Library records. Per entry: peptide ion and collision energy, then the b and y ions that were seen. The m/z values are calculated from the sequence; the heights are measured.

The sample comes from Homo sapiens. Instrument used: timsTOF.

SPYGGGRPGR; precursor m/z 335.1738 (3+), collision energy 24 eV
| 232.140 | 7 | y(2);
| 328.683 | 37 | y(7)(2+);
| 329.193 | 17 | y(3);
| 410.215 | 100 | y(8)(2+);
| 415.201 | 10 | b(9)(2+);
| 458.741 | 10 | y(9)(2+);
| 542.316 | 4 | y(5);
| 599.337 | 14 | y(6);
| 656.359 | 8 | y(7);
| 819.422 | 8 | y(8)

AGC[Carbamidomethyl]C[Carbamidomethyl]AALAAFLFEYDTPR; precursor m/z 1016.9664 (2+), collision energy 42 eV
| 488.246 | 51 | y(4);
| 520.164 | 64 | b(5);
| 591.201 | 100 | b(6);
| 651.310 | 90 | y(5);
| 704.285 | 62 | b(7);
| 775.323 | 67 | b(8);
| 780.352 | 45 | y(6);
| 846.360 | 83 | b(9);
| 927.421 | 50 | y(7);
| 993.428 | 45 | b(10);
| 1040.505 | 90 | y(8);
| 1106.512 | 70 | b(11);
| 1187.573 | 41 | y(9);
| 1258.610 | 46 | y(10);
| 1329.647 | 41 | y(11)

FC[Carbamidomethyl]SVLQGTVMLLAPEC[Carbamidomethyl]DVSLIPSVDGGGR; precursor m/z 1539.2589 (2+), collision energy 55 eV
| 735.349 | 26 | b(6);
| 744.363 | 61 | y(8);
| 857.448 | 43 | y(9);
| 893.419 | 74 | b(8);
| 992.487 | 100 | b(9);
| 1057.564 | 35 | y(11);
| 1236.612 | 86 | b(11);
| 1420.733 | 41 | b(13);
| 1657.785 | 45 | y(16)

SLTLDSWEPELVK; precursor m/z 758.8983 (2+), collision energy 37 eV
| 246.181 | 22 | y(2);
| 302.171 | 47 | b(3);
| 359.265 | 19 | y(3);
| 415.255 | 31 | b(4);
| 488.308 | 12 | y(4);
| 530.282 | 20 | b(5);
| 585.361 | 100 | y(5);
| 617.314 | 33 | b(6);
| 714.403 | 57 | y(6);
| 803.393 | 11 | b(7);
| 900.483 | 27 | y(7);
| 932.436 | 9 | b(8);
| 987.515 | 46 | y(8);
| 1029.489 | 11 | b(9);
| 1102.542 | 60 | y(9);
| 1215.626 | 9 | y(10);
| 1316.673 | 21 | y(11);
| 1370.684 | 5 | b(12)

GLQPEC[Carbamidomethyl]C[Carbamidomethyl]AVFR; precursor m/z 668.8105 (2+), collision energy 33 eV
| 299.171 | 50 | b(3);
| 322.187 | 38 | y(2);
| 396.224 | 39 | b(4);
| 421.256 | 20 | y(3);
| 492.293 | 24 | y(4);
| 525.267 | 26 | b(5);
| 652.324 | 18 | y(5);
| 812.354 | 32 | y(6);
| 941.397 | 19 | y(7);
| 1038.450 | 100 | y(8);
| 1166.508 | 19 | y(9)

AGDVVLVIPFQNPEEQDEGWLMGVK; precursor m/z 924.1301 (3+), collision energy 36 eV
| 244.093 | 20 | b(3);
| 442.230 | 50 | b(5);
| 555.314 | 53 | b(6);
| 654.382 | 78 | b(7);
| 759.351 | 79 | y(13)(2+);
| 767.466 | 51 | b(8);
| 790.428 | 35 | y(7);
| 1002.462 | 100 | y(17)(2+);
| 1034.498 | 85 | y(9);
| 1059.004 | 53 | y(18)(2+);
| 1139.646 | 36 | b(11);
| 1214.615 | 24 | y(21)(2+);
| 1253.689 | 29 | b(12);
| 1517.694 | 56 | y(13)

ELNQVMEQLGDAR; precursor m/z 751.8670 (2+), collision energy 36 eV
| 246.156 | 39 | y(2);
| 357.177 | 57 | b(3);
| 361.183 | 82 | y(3);
| 418.204 | 47 | y(4);
| 485.235 | 51 | b(4);
| 531.289 | 53 | y(5);
| 584.304 | 72 | b(5);
| 659.347 | 30 | y(6);
| 715.344 | 45 | b(6);
| 788.390 | 33 | y(7);
| 919.430 | 100 | y(8);
| 972.445 | 18 | b(8);
| 1018.499 | 25 | y(9);
| 1085.530 | 23 | b(9);
| 1146.557 | 22 | y(10);
| 1260.600 | 31 | y(11)